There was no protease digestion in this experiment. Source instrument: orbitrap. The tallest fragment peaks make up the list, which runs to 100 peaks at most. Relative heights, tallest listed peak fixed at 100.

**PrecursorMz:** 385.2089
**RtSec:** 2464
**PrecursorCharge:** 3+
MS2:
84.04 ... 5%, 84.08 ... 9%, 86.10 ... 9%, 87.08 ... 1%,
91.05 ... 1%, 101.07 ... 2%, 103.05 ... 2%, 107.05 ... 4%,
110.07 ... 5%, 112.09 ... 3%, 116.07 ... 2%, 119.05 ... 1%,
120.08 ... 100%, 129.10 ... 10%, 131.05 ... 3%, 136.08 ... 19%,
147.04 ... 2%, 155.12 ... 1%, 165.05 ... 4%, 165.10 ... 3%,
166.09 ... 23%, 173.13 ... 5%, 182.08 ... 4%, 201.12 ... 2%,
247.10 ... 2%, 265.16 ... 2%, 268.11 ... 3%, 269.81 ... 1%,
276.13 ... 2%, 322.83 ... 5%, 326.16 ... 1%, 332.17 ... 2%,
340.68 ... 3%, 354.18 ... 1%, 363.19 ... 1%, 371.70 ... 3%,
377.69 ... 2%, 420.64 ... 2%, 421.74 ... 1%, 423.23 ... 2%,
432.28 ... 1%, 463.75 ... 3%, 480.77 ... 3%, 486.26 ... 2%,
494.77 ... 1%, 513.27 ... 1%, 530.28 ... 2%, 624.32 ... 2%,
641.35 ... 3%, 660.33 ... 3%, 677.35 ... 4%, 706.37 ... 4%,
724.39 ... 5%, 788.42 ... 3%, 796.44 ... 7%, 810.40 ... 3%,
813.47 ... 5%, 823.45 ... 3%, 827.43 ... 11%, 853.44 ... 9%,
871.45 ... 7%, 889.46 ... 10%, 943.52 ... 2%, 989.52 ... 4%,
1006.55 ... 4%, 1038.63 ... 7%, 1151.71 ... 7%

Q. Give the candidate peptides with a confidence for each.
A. {"FQRNNKTVF": 0.99}

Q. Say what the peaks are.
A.
imm(Q-NH3): 84.04
imm(K-NH3): 84.08
imm(Q): 101.07
imm(R-NH3): 112.09
imm(F): 120.08
y1: 166.09
int. TV-CO: 173.13
int. TV: 201.12
y2: 265.16
b2: 276.13
b8-NH3++: 486.26
b8++: 494.77
b5: 660.33
b6: 788.42
b7-H2O: 871.45
b7: 889.46
y8-NH3: 989.52
y8: 1006.55